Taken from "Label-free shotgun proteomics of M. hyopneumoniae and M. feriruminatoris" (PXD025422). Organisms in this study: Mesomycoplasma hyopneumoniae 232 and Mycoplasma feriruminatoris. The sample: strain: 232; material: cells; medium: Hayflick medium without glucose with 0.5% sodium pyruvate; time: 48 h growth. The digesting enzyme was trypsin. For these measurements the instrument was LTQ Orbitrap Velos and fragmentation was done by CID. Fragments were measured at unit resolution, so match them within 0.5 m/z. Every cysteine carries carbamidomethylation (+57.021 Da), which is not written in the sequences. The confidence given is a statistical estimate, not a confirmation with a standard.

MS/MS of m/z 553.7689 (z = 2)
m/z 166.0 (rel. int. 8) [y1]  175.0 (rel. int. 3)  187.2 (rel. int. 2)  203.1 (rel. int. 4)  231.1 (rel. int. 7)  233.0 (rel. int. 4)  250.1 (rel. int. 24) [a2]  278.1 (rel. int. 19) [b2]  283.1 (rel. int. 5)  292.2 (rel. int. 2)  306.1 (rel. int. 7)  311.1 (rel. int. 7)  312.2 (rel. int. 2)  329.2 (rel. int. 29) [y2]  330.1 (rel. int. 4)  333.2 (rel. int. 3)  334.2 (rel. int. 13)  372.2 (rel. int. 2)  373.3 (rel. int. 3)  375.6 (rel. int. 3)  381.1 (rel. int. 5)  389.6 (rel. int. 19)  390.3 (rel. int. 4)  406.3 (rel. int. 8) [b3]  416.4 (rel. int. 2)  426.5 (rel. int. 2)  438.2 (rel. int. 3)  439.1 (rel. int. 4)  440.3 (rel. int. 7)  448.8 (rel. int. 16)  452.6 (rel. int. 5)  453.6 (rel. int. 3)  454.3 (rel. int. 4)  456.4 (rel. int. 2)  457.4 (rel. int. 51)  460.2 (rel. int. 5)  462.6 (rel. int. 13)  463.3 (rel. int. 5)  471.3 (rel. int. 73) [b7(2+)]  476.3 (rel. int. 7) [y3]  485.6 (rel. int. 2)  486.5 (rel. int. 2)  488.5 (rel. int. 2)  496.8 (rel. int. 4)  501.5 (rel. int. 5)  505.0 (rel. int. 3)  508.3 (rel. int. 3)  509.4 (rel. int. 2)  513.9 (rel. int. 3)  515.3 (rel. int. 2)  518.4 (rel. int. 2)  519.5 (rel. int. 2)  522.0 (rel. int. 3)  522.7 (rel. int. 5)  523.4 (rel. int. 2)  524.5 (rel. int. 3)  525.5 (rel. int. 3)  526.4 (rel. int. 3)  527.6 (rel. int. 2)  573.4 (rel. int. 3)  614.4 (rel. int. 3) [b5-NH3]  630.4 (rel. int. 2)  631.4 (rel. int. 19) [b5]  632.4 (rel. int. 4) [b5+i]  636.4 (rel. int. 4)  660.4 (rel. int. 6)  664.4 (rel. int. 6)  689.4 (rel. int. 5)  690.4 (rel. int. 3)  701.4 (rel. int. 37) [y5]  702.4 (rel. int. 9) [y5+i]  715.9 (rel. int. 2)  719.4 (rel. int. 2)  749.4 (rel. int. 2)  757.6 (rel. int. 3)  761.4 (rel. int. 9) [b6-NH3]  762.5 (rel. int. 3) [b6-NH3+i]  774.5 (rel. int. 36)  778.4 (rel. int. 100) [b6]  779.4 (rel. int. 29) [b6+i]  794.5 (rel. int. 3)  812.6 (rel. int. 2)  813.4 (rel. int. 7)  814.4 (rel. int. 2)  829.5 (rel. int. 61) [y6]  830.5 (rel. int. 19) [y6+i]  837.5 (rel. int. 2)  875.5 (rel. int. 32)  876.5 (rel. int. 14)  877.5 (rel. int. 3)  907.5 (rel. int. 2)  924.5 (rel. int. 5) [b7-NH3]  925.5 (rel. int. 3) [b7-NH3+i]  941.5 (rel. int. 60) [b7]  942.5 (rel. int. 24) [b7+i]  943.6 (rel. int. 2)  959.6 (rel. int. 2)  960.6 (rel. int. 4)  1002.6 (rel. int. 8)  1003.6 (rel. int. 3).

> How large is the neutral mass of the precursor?
1105.523 Da, i.e. (m/z − 1.00728) × 2.

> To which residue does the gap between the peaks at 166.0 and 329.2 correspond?
It works out to 163.2, which fits tyrosine (Y) (residue mass 163.1).

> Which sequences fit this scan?
* NYKPQFYF - 99%

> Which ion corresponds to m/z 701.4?
The m/z 701.4 peak is y5, meaning the last 5 residues (PQFYF), charge 1+.

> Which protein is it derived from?
Elongation factor Tu (tuf, Q600B6, Mesomycoplasma hyopneumoniae), residues 334 to 341.

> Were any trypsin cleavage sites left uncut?
Zero missed sites.